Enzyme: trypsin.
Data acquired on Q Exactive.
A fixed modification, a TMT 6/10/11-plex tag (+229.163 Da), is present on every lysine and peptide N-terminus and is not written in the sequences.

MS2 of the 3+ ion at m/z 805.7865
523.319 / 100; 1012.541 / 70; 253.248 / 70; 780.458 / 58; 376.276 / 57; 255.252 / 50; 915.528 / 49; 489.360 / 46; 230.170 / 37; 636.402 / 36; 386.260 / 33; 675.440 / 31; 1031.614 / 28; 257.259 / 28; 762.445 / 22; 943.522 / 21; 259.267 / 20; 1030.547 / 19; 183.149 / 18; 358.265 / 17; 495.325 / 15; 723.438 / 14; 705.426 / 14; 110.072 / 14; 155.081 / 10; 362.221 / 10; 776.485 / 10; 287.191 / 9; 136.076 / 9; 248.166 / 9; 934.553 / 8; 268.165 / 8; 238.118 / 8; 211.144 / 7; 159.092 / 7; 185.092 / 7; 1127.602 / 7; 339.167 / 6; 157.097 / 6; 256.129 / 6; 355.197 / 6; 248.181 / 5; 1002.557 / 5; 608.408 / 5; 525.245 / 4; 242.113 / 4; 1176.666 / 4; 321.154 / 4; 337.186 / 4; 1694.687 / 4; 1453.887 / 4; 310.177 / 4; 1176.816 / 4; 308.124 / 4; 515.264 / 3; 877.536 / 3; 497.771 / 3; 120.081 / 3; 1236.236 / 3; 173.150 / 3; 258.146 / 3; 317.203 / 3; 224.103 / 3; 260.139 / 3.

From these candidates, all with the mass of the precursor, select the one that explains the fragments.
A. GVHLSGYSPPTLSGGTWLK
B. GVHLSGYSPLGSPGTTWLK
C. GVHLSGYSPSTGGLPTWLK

Option B, GVHLSGYSPLGSPGTTWLK. Tally of matched b and y ions: 14 for A, 17 for B and 14 for C.

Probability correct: 99%
Peak labels:
immonium H: 110.07
immonium Y: 136.08
internal-PG: 155.08
internal-SP-CO: 157.10
immonium W: 159.09
internal-PL-CO: 183.15
internal-SP: 185.09
internal-PL: 211.14
internal-GSP-H2O: 224.10
whole tag: 230.17
internal-PGT-H2O: 238.12
internal-GSP: 242.11
internal-PGT: 256.13
internal-LSG: 258.15
internal-PLG: 268.17
b1: 287.19
internal-SGY: 308.12
internal-SPLG: 355.20
a2: 358.27
b5^2: 362.22
y1: 376.28
b2: 386.26
y2: 489.36
a3: 495.33
b3: 523.32
a4: 608.41
b4: 636.40
y3: 675.44
b5-H2O: 705.43
b5: 723.44
b6-H2O: 762.45
y4: 776.49
b6: 780.46
y5: 877.54
a7: 915.53
y6: 934.55
b7: 943.52
a8: 1002.56
b8-H2O: 1012.54
b8: 1030.55
y7: 1031.61
b9: 1127.60